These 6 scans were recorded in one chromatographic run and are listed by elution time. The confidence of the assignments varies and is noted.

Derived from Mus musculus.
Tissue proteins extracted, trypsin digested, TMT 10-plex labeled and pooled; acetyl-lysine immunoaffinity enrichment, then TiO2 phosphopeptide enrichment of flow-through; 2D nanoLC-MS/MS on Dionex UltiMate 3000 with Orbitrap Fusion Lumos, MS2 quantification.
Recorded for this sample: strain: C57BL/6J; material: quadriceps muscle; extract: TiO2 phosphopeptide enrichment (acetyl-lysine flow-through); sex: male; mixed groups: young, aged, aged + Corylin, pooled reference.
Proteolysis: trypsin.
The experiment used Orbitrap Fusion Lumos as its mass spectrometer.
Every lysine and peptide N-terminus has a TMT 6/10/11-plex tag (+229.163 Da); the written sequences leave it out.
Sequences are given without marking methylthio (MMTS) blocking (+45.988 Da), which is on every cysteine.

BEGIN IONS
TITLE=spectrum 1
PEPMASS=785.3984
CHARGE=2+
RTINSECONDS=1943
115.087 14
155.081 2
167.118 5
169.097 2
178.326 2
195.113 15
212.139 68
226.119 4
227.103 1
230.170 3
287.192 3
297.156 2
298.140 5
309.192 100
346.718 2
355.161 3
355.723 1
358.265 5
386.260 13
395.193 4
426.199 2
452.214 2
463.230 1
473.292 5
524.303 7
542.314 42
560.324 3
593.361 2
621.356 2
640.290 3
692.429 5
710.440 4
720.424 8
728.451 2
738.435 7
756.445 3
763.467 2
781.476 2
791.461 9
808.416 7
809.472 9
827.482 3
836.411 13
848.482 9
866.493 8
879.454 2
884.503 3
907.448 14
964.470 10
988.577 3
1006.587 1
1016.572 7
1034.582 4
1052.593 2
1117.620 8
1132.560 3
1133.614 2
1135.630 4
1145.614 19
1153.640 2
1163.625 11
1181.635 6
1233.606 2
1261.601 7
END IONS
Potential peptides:
* GVSS(ph)PVAGPAQPPP	99%
What each peak is: b1 287.192, b2 386.260, b3 473.292, b4 640.290, b6 836.411, b7 907.448, b8 964.470, b10 1132.560, y2-H2O 195.113, b4-H3PO4 542.314, b6-H3PO4 738.435, b7-H3PO4 809.472, b8-H3PO4 866.493, b10-H3PO4 1034.582, a2 358.265, a6 808.416, a7 879.454, int. AGP 226.119, int. PAQ 297.156, tag ion 230.170

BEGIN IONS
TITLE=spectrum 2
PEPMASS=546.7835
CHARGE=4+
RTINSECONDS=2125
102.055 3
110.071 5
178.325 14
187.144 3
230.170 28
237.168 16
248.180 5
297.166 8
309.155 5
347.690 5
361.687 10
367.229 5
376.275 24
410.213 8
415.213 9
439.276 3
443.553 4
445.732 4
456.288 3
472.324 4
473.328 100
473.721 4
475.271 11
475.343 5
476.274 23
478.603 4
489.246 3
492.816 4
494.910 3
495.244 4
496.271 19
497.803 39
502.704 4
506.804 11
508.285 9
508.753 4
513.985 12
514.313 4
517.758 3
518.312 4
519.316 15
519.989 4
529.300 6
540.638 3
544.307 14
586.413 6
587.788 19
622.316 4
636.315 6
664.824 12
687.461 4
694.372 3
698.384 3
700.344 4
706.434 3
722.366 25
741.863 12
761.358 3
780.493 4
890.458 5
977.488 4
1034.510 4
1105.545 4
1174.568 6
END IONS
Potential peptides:
* HEPEPASGAS(ph)PGATIPK	99%
What each peak is: y1 376.275, y2 473.328, y2^2 237.168, y3 586.413, y4 687.461, b1 367.229, b2 496.271, b3^2 297.166, b4 722.366, b4^2 361.687, b5^2 410.213, b6 890.458, b6^2 445.732, b7 977.488, b7^2 489.246, b8 1034.510, b8^2 517.758, b9 1105.545, b8-H2O^2 508.753, b10-H3PO4 1174.568, b10-H3PO4^2 587.788, b11-H3PO4^2 636.315, b12-H3PO4^2 664.824, b13-H3PO4^2 700.344, a4 694.372, E immonium 102.055, H immonium 110.071, tag ion 230.170

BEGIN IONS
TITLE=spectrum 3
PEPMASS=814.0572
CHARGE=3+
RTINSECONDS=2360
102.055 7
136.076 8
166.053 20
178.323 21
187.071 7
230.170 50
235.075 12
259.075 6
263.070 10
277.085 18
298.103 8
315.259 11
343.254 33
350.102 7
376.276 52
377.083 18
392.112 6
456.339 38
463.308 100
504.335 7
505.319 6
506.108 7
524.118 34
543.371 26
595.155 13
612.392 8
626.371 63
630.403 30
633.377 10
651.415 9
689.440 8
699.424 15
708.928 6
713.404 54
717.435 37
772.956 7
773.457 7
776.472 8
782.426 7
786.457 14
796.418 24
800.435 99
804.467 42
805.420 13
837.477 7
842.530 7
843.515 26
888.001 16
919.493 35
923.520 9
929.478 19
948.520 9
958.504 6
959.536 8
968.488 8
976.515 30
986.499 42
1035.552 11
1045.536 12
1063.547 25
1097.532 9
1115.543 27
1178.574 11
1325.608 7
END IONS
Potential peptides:
* IISSSSDGSN(deam)M(ox)EGESSYSK	65%
* IISSSSDGSNM(ox)EGESSYSK at M+1	20%
The extra dalton could be deamidation or an isotope peak.
What each peak is for the first candidate: y1 376.276, y2 463.308, y3 626.371, y4 713.404, y5 800.435, y6 929.478, y7 986.499, y8 1115.543, b1 343.254, b2 456.339, b3 543.371, b4 630.403, b5 717.435, b6 804.467, b7 919.493, b8 976.515, b9 1063.547, b10 1178.574, b11 1325.608, y5-H2O 782.426, y7-H2O 968.488, y8-H2O 1097.532, b4-H2O 612.392, b5-H2O 699.424, b6-H2O 786.457, b8-H2O 958.504, b9-H2O 1045.536, a1 315.259, a5 689.440, a6 776.472, a8 948.520, a9 1035.552, int. EG 187.071, int. N(deam)M(ox)-CO 235.075, int. M(ox)E-H2O 259.075, int. N(deam)M(ox) 263.070, int. M(ox)E 277.085, int. SN(deam)M(ox) 350.102, int. N(deam)M(ox)E 392.112, E immonium 102.055, Y immonium 136.076, tag ion 230.170

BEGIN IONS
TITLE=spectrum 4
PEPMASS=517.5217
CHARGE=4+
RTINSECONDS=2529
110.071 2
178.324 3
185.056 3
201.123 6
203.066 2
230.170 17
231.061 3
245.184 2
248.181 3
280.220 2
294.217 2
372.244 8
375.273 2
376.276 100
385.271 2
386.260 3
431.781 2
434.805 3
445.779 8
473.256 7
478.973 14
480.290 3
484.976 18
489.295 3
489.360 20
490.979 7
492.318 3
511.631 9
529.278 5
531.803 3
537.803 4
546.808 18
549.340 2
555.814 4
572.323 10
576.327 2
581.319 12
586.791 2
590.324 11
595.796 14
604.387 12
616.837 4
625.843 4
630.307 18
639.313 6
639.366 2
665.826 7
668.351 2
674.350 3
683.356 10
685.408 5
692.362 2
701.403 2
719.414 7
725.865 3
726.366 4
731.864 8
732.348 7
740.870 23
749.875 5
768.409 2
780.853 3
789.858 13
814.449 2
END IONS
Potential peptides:
* KSS(ph)FSN(deam)SADDIK	90%
What each peak is: y1 376.276, y2 489.360, y2^2 245.184, y3 604.387, y4 719.414, b1^2 294.217, b6^2 595.796, b7^2 639.313, b9^2 732.348, b10^2 789.858, y4-H2O 701.403, b3-H3PO4^2 372.244, b4-H3PO4^2 445.779, b5-H3PO4^2 489.295, b5-H2O^2 529.278, b6-H3PO4^2 546.808, b6-H2O^2 586.791, b7-H3PO4^2 590.324, b7-H2O^2 630.307, b8-H3PO4^2 625.843, b8-H2O^2 665.826, b9-H3PO4^2 683.356, b10-H3PO4^2 740.870, b10-H2O^2 780.853, int. SN(deam)-H2O 185.056, int. SN(deam) 203.066, int. DD 231.061, tag ion 230.170

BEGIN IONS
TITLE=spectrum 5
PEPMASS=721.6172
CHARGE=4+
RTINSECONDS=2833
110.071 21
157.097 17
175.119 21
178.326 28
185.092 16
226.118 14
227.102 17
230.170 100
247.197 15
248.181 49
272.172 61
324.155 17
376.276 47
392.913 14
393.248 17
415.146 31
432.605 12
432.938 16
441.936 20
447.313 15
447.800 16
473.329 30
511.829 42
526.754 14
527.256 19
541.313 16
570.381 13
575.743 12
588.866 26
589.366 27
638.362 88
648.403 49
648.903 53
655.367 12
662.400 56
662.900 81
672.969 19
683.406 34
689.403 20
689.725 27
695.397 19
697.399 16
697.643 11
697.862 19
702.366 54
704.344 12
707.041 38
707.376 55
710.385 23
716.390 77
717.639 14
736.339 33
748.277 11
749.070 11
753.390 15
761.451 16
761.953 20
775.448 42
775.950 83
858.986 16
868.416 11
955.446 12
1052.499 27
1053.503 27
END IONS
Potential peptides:
* GLHKQPGFPQPSPSDDPSLS(ph)PR at M+1	55%
* GLHKQPGFPQ(deam)PSPSDDPS(ph)LSPR	40%
* GLHKQPGFPQPSPSDDPS(ph)LSPR at M+1	5%
What each peak is for the first candidate: y1 175.119, y2 272.172, y6 736.339, y10^2 575.743, b4^2 447.800, b5^2 511.829, b7^2 588.866, b7^3 392.913, b8^2 662.400, b8^3 441.936, y5-H3PO4 541.313, y6-H3PO4 638.362, y7-H3PO4 753.390, y8-H3PO4 868.416, y9-H3PO4 955.446, y10-H3PO4 1052.499, y10-H3PO4^2 526.754, int. PSDD 415.146, H immonium 110.071, tag ion 230.170, b7^3 M+1 393.248, y10-H3PO4^2 M+1 527.256, b7^2 M+1 589.366, b8^2 M+1 662.900, y10-H3PO4 M+1 1053.503

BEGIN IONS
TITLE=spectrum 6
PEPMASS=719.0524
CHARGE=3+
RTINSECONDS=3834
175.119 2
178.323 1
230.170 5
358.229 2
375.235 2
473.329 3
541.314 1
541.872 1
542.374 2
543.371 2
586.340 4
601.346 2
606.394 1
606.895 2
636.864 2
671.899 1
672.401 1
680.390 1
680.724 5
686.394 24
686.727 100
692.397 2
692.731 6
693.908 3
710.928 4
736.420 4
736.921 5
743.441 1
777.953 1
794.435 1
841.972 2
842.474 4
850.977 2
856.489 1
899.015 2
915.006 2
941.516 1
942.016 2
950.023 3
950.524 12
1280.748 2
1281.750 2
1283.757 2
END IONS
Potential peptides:
* QLDEKEALVS(ph)Q(deam)LSR	65%
What each peak is: y1 175.119, y3 375.235, b1 358.229, b3 586.340, b6^2 601.346, b7^2 636.864, y8-H3PO4 856.489, y10-H3PO4^2 671.899, y11-H3PO4^2 736.420, b11-H3PO4^2 841.972, precursor-H3PO4^3 686.394, tag ion 230.170, y10-H3PO4^2 M+1 672.401, y11-H3PO4^2 M+1 736.921, b11-H3PO4^2 M+1 842.474